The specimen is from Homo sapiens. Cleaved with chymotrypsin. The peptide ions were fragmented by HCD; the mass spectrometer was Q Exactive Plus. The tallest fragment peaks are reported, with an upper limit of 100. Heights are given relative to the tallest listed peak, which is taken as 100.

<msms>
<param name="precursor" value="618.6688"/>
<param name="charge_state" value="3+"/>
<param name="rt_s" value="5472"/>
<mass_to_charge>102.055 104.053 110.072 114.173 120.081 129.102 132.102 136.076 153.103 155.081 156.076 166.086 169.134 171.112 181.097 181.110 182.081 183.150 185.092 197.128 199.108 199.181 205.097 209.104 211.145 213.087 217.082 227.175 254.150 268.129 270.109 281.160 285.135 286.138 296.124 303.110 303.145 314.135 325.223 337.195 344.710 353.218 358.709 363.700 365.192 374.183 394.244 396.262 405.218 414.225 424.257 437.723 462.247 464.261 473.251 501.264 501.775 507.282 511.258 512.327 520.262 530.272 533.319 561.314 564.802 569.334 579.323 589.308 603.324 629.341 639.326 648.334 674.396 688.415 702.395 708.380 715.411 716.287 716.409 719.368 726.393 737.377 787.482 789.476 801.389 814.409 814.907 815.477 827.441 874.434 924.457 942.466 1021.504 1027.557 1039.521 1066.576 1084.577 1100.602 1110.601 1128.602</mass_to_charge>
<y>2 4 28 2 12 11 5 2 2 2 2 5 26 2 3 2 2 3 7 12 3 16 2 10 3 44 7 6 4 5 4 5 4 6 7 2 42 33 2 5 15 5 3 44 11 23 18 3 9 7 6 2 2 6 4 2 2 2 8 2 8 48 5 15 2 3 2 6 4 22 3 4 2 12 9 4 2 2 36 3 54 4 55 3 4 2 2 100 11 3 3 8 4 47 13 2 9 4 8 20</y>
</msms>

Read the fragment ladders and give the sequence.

The precursor is at m/z 618.6688, its charge is 3+, and its neutral mass is 1852.985 Da.

From a start of water plus a proton (19.018), the y ions read from the C-terminal end:
y1 166.086: +147.068 = F
y2 303.145: +137.059 = H
y3 374.183: +71.038 = A
y4 473.251: +99.068 = V
y5 530.272: +57.021 = G
y6 629.341: +99.069 = V
y7 726.393: +97.052 = P
y8 827.441: +101.048 = T
y9 942.466: +115.025 = D
y10 1039.521: +97.055 = P
Going from the last y ion to the whole peptide (MH+): 814.47 = a gap, not read here

In the b series, reading runs from the N-terminus and begins at a proton (1.007):
b2 227.175: +226.168 = possibly L/I + L/I
b? 716.409: +489.234 = a gap, not read here
b? 815.477: +99.068 = V
b? 1027.557: +212.080 = a gap that fits D + P (order open)
b? 1128.602: +101.045 = T

What the steps support is (226.168 Da)(489.234 Da)VPDTPVGVAHF; they leave the rest open.

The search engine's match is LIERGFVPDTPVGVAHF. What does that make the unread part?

226.168 = LI (calculated 226.168)
489.234 = ERGF (calculated 489.234)
The whole peptide comes to 1852.984 Da, against 1852.985 measured.

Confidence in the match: almost certain, 99%
Fragment matches: 166.086 [y1]; 303.145 [y2]; 374.183 [y3]; 473.251 [y4]; 530.272 [y5]; 629.341 [y6]; 726.393 [y7]; 363.700 [y7^2+]; 827.441 [y8]; 414.225 [y8^2+]; 942.466 [y9]; 1039.521 [y10]; 520.262 [y10^2+]; 814.409 [y15^2+]; 227.175 [b2]; 716.409 [b6]; 358.709 [b6^2+]; 815.477 [b7]; 1027.557 [b9]; 1128.602 [b10]; 564.802 [b10^2+]; 285.135 [y2-H2O]; 405.218 [y8-H2O^2+]; 924.457 [y9-H2O]; 1021.504 [y10-H2O]; 511.258 [y10-H2O^2+]; 1110.601 [b10-H2O]; 199.181 [a2]; 688.415 [a6]; 787.482 [a7]; 169.134 [int. VP-CO]; 171.112 [int. VA]; 181.097 [int. TP-H2O]; 181.110 [int. AH-CO]; 185.092 [int. PD-CO]; 197.128 [int. VP]; 199.108 [int. TP]; 205.097 [int. GF]; 209.104 [int. AH]; 213.087 [int. PD]; 217.082 [int. DT]; 254.150 [int. PVG]; 296.124 [int. PDT-H2O]; 314.135 [int. PDT]; 353.218 [int. PVGV]; 365.192 [int. GVAH]; 424.257 [int. PVGVA]; 561.314 [int. PVGVAH]; 102.055 [immonium E]; 110.072 [immonium H]; 120.081 [immonium F]; 814.907 [y15^2+ isotope]